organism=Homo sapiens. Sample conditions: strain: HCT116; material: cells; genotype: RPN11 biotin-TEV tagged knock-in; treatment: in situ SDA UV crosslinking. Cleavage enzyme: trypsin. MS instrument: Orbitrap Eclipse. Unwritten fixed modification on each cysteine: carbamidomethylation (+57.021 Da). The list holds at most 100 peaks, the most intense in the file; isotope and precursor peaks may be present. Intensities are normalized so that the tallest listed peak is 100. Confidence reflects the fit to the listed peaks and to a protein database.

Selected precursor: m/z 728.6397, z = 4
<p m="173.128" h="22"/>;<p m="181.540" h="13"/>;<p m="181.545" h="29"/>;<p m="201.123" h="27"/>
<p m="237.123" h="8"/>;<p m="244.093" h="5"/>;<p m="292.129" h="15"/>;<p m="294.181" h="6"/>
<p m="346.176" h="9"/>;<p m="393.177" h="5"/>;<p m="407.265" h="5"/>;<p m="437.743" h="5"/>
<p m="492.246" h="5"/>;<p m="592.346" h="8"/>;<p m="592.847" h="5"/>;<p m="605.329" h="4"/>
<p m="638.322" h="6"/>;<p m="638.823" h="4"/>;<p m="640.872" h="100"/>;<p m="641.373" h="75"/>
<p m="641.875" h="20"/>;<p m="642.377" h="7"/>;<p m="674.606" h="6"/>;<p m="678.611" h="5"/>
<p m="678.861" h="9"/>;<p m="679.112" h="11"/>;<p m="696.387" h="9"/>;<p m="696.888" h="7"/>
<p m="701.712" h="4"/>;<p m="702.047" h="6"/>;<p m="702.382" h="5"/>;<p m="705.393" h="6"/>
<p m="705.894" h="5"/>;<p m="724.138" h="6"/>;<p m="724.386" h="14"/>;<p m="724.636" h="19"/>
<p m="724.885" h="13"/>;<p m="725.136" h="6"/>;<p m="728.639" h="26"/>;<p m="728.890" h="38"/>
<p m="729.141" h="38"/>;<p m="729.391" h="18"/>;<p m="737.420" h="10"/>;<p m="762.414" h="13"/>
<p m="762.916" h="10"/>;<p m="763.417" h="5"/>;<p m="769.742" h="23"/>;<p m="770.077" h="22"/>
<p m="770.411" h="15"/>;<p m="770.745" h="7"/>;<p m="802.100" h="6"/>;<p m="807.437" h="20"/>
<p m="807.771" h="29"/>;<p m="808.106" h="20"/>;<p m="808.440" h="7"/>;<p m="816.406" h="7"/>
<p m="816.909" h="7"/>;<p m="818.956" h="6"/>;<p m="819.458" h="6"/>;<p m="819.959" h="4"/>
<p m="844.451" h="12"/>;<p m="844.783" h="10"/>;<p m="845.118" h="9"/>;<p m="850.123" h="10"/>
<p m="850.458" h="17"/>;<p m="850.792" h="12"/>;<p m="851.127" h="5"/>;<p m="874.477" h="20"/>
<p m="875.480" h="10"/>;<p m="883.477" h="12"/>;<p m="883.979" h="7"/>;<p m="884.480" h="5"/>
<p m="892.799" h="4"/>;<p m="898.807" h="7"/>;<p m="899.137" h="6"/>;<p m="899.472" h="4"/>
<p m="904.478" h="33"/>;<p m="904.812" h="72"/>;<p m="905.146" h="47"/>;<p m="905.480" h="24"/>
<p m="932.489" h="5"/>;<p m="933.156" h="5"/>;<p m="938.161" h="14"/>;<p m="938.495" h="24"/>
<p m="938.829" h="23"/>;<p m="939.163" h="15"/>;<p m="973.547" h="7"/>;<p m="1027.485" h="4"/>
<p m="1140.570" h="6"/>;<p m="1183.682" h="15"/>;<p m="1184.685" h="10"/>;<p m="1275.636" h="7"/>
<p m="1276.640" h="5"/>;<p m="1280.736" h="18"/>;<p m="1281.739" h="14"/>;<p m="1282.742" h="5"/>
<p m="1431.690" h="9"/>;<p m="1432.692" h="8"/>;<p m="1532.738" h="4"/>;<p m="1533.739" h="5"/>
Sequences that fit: {"VTYQLGFHSIELNEPPLVHTAASLFK": 0.99}
Monoisotopic mass: 2910.5280 Da
Precursor error: +0.6 ppm
Matched intensity: 88%
From protein: Proteasome subunit beta type-6 (PSMB6, P28072)
Residues: 93-118
Protein's organism: Homo sapiens
Observed mass: 2910.530 Da
Residues the ladder does not order: G6-F7, H8-I10, P16-L17, T20-S23, F25-K26
Peak annotations: 173.128: a2, 201.123: b2, 244.093: NE internal, 292.129: YQ internal, 294.181: y2, 346.176: b3-H2O, 393.177: TYQ internal, 407.265: y3, 437.743: y8(2+), 492.246: b4, 592.346: y11(2+), 592.847: y11(2+) 13C, 605.329: b5, 638.322: b11(2+), 638.823: b11(2+) 13C, 640.872: y12(2+), 641.373: y12(2+) 13C, 641.875: y12(2+) 13C2, 642.377: y12(2+) 13C3, 678.611: y24(4+), 678.861: y24(4+) 13C, 679.112: y24(4+) 13C2, 696.387: y13-H2O(2+), 696.888: y13-H2O(2+) 13C, 701.712: y19(3+), 702.047: y19(3+) 13C, 702.382: y19(3+) 13C2, 705.393: y13(2+), 705.894: y13(2+) 13C, 724.138: prec-H2O(4+), 724.386: prec-NH3(4+), 724.636: prec-NH3(4+) 13C, 724.885: prec-NH3(4+) 13C2, 725.136: prec-NH3(4+) 13C3, 728.639: prec(4+), 728.890: prec(4+) 13C, 729.141: prec(4+) 13C2, 729.391: prec(4+) 13C3, 737.420: y7, 762.414: y14(2+), 762.916: y14(2+) 13C, 763.417: y14(2+) 13C2, 769.742: y21(3+), 770.077: y21(3+) 13C, 770.411: y21(3+) 13C2, 770.745: y21(3+) 13C3, 807.437: y22(3+), 807.771: y22(3+) 13C, 808.106: y22(3+) 13C2, 808.440: y22(3+) 13C3, 816.406: b14(2+), 816.909: b14(2+) 13C, 818.956: y15(2+), 819.458: y15(2+) 13C, 819.959: y15(2+) 13C2, 850.123: y23(3+), 850.458: y23(3+) 13C, 850.792: y23(3+) 13C2, 851.127: y23(3+) 13C3, 874.477: y8, 875.480: y8 13C, 883.477: y16(2+), 883.979: y16(2+) 13C, 884.480: y16(2+) 13C2, 904.478: y24(3+), 904.812: y24(3+) 13C, 905.146: y24(3+) 13C2, 905.480: y24(3+) 13C3, 938.161: y25(3+), 938.495: y25(3+) 13C, 938.829: y25(3+) 13C2, 939.163: y25(3+) 13C3, 973.547: y9, 1183.682: y11, 1184.685: y11 13C, 1275.636: b11, 1276.640: b11 13C, 1280.736: y12, 1281.739: y12 13C, 1282.742: y12 13C2